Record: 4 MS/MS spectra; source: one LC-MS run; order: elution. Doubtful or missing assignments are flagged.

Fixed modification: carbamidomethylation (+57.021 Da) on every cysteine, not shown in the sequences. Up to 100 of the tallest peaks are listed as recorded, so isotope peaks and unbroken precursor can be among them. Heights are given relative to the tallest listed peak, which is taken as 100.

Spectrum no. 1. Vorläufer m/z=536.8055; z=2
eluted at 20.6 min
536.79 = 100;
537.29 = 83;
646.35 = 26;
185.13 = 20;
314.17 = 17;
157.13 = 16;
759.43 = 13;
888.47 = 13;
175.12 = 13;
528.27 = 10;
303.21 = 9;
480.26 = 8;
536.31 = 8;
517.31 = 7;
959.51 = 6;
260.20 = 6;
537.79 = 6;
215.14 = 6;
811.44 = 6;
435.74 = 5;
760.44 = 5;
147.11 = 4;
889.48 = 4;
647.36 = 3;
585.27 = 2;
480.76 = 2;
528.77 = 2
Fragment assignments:
- 147.11: y(1)
- 303.21: y(2)
- 517.31: y(4)
- 646.35: y(5)
- 759.43: y(6)
- 888.47: y(7)
- 959.51: y(8)
- 480.26: y(8)^2+
- 185.13: b(2)
- 314.17: b(3)
- 435.74: y(7)-18^2+
- 157.13: a(2)
- 480.76: y(8)^2+ isotope
- 647.36: y(5) isotope
- 760.44: y(6) isotope
- 889.48: y(7) isotope
First choice: LAEIEVDRK
Confidence: 98%

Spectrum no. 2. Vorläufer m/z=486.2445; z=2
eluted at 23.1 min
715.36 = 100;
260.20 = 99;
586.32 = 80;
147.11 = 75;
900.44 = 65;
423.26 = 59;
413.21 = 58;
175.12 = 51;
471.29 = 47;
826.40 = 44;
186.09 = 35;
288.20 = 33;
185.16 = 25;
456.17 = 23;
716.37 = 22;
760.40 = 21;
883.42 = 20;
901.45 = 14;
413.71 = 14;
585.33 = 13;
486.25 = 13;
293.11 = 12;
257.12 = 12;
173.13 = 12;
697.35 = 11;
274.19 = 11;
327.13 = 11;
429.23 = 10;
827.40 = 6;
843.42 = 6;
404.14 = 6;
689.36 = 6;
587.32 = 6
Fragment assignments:
- 147.11: y(1)
- 260.20: y(2)
- 423.26: y(3)
- 586.32: y(4)
- 715.36: y(5)
- 843.42: y(6)
- 900.44: y(7)
- 257.12: b(3)
- 697.35: y(5)-18
- 826.40: y(6)-17
- 413.21: y(6)-18^2+
- 883.42: y(7)-17
- 186.09: internal GQ
- 293.11: internal EY
- 327.13: internal YY
- 456.17: internal EYY
- 413.71: y(6)-18^2+ isotope
- 587.32: y(4) isotope
- 716.37: y(5) isotope
- 827.40: y(6)-17 isotope
- 901.45: y(7) isotope
First choice: AGQEYYLK
Confidence: 99%

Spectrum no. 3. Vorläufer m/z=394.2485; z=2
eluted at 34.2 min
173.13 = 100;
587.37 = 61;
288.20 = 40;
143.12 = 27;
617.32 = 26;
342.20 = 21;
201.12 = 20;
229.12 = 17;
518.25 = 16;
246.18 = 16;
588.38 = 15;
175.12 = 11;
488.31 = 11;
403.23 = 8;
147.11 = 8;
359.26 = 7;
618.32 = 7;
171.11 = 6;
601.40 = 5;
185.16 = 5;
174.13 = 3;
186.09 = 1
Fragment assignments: no ion series assigned
First choice: not identified

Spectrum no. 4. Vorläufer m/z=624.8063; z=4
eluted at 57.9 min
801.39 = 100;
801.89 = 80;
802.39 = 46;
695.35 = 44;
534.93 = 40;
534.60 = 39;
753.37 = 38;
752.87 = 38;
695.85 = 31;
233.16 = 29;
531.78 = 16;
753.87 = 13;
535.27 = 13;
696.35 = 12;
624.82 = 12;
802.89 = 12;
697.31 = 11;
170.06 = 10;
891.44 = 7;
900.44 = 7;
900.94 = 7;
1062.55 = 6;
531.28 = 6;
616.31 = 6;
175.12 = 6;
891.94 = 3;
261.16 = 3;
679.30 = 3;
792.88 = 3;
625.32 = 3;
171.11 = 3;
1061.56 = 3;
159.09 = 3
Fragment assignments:
- 175.12: y(1)
- 695.35: y(11)^2+
- 752.87: y(12)^2+
- 801.39: y(13)^2+
- 534.60: y(13)^3+
- 900.44: y(15)^2+
- 261.16: b(2)
- 697.31: b(6)
- 792.88: y(13)-17^2+
- 891.44: y(15)-18^2+
- 679.30: b(6)-18
- 233.16: a(2)
- 534.93: y(13)^3+ isotope
- 535.27: y(13)^3+ 2nd isotope
- 695.85: y(11)^2+ isotope
- 696.35: y(11)^2+ 2nd isotope
- 753.37: y(12)^2+ isotope
- 753.87: y(12)^2+ 2nd isotope
- 801.89: y(13)^2+ isotope
- 802.39: y(13)^2+ 2nd isotope
- 802.89: y(13)^2+ 3rd isotope
- 891.94: y(15)-18^2+ isotope
- 900.94: y(15)^2+ isotope
First choice: IFGTDYPTPDGTCIRDYIHVR
Confidence: 90%

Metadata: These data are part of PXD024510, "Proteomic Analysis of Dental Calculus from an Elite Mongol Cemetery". Dental calculus demineralised and proteins extracted by SP3 modified for calculus, trypsin digestion; nanoLC on C18 HSS T3 column, Q Exactive or Q Exactive HF, data-dependent top-12 HCD. Conditions of this sample: organism: Homo sapiens; material: dental calculus (archaeological); extract: SP3 protein extraction, trypsin digest. The digesting enzyme was trypsin.